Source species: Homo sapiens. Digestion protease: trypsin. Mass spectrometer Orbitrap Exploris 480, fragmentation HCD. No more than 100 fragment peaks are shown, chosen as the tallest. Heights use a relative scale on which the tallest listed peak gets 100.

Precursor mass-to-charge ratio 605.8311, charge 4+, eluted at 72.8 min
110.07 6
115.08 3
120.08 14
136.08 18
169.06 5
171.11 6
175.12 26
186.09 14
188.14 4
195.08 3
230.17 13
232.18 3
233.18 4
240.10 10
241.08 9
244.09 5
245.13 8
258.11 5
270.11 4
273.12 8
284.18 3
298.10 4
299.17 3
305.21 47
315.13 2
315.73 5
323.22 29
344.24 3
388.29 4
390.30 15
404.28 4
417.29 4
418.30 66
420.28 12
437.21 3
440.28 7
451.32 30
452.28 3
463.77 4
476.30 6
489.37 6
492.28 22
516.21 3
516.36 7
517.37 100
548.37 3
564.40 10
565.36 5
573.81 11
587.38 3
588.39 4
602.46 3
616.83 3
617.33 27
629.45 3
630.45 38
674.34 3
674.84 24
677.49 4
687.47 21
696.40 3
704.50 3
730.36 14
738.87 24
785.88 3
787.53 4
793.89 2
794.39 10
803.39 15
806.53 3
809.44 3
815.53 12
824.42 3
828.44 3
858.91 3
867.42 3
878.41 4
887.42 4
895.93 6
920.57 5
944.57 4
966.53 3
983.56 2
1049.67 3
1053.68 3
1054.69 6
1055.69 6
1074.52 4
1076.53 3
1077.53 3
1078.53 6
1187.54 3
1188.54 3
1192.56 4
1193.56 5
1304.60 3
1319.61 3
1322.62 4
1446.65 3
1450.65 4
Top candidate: [TMTpro]-IVLGQEQDSYGGK[TMTpro]FDR
Reliability: 0.99
Alternative assignments: none close
Theoretical neutral mass: 2419.2993 Da; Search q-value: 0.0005; Residues the ladder does not order: G12-K13, F14-D15
Annotated peaks: y1+ at 175.12 | y3+ at 437.21 | y5++ at 463.77 | y6+ at 983.56 | y6++ at 492.28 | y7++ at 573.81 | y8++ at 617.33 | y9++ at 674.84 | y10++ at 738.87 | y11++ at 803.39 | y12++ at 867.42 | y13++ at 895.93 | b1+ at 418.30 | b2+ at 517.37 | b3+ at 630.45 | b4+ at 687.47 | b5+ at 815.53 | b6+ at 944.57 | y6-NH3+ at 966.53 | y10-NH3++ at 730.36 | y11-H2O++ at 794.39 | y12-NH3++ at 858.91 | y13-NH3++ at 887.42 | a1+ at 390.30 | a2+ at 489.37 | a3+ at 602.46 | a5+ at 787.53 | internal LG at 171.11 | internal GQ at 186.09 | internal QE-H2O at 240.10 | internal QD at 244.09 | internal QE at 258.11 | internal LGQ at 299.17 | internal GQE at 315.13 | imm. F at 120.08 | imm. Y at 136.08 | cleaved tag at 305.21